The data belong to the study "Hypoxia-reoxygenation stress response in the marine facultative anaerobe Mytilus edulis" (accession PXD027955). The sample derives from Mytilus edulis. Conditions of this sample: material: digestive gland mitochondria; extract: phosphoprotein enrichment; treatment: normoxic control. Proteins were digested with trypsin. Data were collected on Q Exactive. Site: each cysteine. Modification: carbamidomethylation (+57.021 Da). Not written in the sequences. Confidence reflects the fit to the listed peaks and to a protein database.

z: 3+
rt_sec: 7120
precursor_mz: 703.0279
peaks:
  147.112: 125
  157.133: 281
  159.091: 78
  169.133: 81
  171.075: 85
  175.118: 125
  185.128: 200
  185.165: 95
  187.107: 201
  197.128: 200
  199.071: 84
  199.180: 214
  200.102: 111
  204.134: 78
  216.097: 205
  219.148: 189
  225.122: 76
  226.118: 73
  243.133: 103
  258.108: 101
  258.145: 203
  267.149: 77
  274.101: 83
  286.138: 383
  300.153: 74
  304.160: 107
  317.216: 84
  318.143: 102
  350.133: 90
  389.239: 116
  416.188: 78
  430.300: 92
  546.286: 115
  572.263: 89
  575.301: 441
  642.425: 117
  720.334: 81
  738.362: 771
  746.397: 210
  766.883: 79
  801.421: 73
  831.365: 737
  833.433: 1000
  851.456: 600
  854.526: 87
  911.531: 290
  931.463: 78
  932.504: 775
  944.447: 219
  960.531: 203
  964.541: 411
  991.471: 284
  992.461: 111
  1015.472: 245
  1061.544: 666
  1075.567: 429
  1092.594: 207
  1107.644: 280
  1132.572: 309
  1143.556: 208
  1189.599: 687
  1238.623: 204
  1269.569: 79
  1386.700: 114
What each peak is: y1 at 147.112; y3 at 389.239; y5 at 575.301; y6 at 738.362; y7 at 851.456; y8 at 964.541; y9 at 1092.594; b2 at 185.128; b7 at 831.365; b7^2 at 416.188; b8 at 944.447; b9 at 1015.472; b10 at 1143.556; b13^2 at 766.883; y2-H2O at 258.145; y7-H2O at 833.433; y9-NH3 at 1075.567; b11-H2O at 1238.623; a2 at 157.133; int(AQ) at 200.102; int(EL-H2O) at 225.122; int(EL) at 243.133; int(GEL) at 300.153; int(YGE) at 350.133
Suggested sequence: AICKDDQLAQLLYGELEK
Est. probability: 99%
Mass error: -2.3 ppm; Bonds covered: 10 of 17; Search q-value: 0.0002; Neutral mass: 2106.062 Da